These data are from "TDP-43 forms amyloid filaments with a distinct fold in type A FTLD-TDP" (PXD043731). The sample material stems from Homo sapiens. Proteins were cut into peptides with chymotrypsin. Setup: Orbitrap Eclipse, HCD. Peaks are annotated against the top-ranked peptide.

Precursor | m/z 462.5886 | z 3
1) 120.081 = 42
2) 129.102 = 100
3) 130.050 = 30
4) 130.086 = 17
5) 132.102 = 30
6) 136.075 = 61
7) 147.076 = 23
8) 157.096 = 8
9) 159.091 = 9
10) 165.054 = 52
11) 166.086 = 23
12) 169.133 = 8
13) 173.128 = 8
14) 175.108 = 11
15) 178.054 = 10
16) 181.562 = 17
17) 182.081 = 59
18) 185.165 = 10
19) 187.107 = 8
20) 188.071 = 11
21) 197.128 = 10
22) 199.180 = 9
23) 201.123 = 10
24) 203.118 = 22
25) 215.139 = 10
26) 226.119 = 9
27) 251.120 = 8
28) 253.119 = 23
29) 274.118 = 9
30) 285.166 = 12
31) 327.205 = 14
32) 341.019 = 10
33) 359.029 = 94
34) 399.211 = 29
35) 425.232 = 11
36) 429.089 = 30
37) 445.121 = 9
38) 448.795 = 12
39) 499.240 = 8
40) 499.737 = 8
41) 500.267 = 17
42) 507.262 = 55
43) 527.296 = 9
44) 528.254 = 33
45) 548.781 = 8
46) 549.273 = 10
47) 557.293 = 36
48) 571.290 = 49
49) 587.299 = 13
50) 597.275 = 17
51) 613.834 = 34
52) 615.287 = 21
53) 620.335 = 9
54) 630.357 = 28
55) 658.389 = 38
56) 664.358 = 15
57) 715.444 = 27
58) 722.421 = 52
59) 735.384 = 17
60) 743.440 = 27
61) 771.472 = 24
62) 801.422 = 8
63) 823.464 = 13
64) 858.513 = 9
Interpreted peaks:
| m/z | ion |
|---|---|
| 132.102 | y1 +L |
| 658.389 | y5 |
| 771.472 | y6 +L |
| 858.513 | y7 +S |
| 285.166 | b3 +RGA |
| 399.211 | b4 +N |
| 528.254 | b5 +E |
| 615.287 | b6 +S |
| 507.262 | b9^2 +LER |
| 571.290 | b10^2 +Q |
| 597.275 | b6-18 |
| 527.296 | int(LERQ) |
Assignment: RGANESLERQIL
Estimated confidence: confident
Alternative assignments: -
Modified residues: none; Molecular formula: C57H100N20O20; Cleavages seen: 8 of 11; From protein: Alpha-internexin (INA, Q16352); Location: 330-341; Protein's organism: Homo sapiens